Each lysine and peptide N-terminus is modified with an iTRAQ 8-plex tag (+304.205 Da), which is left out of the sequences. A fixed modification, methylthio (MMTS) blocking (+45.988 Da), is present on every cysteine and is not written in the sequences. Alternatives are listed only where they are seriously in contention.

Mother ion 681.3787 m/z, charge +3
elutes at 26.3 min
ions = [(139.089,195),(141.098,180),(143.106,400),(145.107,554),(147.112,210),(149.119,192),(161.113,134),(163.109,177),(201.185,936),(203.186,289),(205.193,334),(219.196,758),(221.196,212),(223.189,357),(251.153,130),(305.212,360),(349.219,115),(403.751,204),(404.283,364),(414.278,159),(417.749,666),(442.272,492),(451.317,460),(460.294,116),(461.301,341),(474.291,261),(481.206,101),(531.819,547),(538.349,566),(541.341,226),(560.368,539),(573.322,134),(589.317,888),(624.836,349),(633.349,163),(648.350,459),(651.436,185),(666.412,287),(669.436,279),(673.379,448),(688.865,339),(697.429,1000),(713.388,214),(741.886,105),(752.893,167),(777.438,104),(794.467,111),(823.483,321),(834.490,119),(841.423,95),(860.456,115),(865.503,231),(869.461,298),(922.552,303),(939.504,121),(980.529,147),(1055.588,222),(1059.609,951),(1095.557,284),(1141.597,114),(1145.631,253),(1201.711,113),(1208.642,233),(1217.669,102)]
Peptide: VGVHHLDDAQQSK, 99%
Molecular formula: C74[13C]14H144N26[15N]2O27; Monoisotopic mass: 2041.1166 Da; Explained intensity: 42%; Neutral mass: 2041.114 Da; Stretches of unproven order: none
Fragment matches:
* 697.429 = b(4)
* 589.317 = b(8)^2
* 417.749 = b(5)^2
* 538.349 = y(2)
* 560.368 = b(3)
* 451.317 = y(1)
* 404.283 = b(1)
* 305.212 = whole tag
* 624.836 = b(9)^2
* 461.301 = b(2)
* 688.865 = b(10)^2
* 666.412 = y(3)
* 1095.557 = y(7)
* 669.436 = a(4)
* 474.291 = b(6)^2
* 1208.642 = y(8)
* 865.503 = y(5)
* 752.893 = b(11)^2
* 980.529 = y(6)
* 834.490 = b(5)
* 349.219 = b(4)^2
* 794.467 = y(4)
* 741.886 = y(10)^2
* 777.438 = y(4)-17
* 481.206 = internal HLDD

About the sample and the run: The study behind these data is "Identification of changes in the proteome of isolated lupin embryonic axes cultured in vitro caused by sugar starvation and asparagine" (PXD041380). Organisms in this study: Lupinus albus and Lupinus mutabilis. The study asks how sugar starvation and asparagine feeding change the proteome of lupin embryonic axes, with a focus on lipid breakdown, peroxisomes and autophagy. Embryonic axes of white lupin and Andean lupin were isolated from imbibed seeds and cultured for 96 h in the dark on Heller medium with or without 60 mM sucrose, each with or without 35 mM asparagine. Proteins were compared by multiplexed iTRAQ labelling in three independent experiments. Axes ground in liquid nitrogen, Tris buffer extraction, TCA/acetone precipitation, FASP digestion, iTRAQ 8plex labelling, pooled, high-pH reversed-phase fractionation (25 fractions), LC-MS/MS on Q Exactive. The sample: material: embryonic axes; time: 96 h in vitro culture; medium: Heller medium. Peptides were produced with trypsin as the protease. Data were collected on Q Exactive.